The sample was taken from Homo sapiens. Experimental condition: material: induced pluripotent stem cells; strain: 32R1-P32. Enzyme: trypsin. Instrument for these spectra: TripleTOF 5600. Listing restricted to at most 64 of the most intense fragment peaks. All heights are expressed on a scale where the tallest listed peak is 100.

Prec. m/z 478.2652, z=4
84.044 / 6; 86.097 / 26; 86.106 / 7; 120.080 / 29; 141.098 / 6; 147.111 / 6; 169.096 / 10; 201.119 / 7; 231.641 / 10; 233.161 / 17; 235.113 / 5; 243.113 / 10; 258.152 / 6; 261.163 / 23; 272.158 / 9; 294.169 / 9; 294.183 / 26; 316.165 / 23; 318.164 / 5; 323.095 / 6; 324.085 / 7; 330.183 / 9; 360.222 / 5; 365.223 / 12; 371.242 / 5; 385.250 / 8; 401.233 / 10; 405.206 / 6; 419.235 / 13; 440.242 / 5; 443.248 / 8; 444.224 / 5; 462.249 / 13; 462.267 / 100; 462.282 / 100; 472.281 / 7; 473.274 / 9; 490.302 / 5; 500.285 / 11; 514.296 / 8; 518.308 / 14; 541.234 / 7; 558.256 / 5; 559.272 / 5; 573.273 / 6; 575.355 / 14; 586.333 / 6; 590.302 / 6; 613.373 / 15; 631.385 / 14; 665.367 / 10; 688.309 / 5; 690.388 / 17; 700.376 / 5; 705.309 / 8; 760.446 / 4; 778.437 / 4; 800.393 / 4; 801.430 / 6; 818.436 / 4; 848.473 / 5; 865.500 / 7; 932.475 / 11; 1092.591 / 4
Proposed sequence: LFVTGLFSLNQDIPAFK - confident, 99%
Error: -1.7 ppm; Cleavages seen: 12 of 16; Protein: Exportin-1 (XPO1, O14980); Residues whose order the peaks leave open: L1-F2, T4-L6, S8-L9
Annotated peaks: 462.267 y4 | 120.080 imm F | 294.183 y2 | 86.097 imm L/I | 316.165 int PAF | 261.163 b2 | 233.161 a2 | 690.388 y6 | 613.373 b6-H2O | 575.355 y5 | 631.385 b6 | 365.223 y3 | 932.475 y8 | 500.285 b5-H2O | 231.641 y4²⁺ | 169.096 int PA | 272.158 int TGL | 147.111 y1 | 84.044 imm Q-NH3 | 801.430 y7-NH3 | 360.222 b3 | 760.446 b7-H2O | 778.437 b7 | 1092.591 b10 | 818.436 y7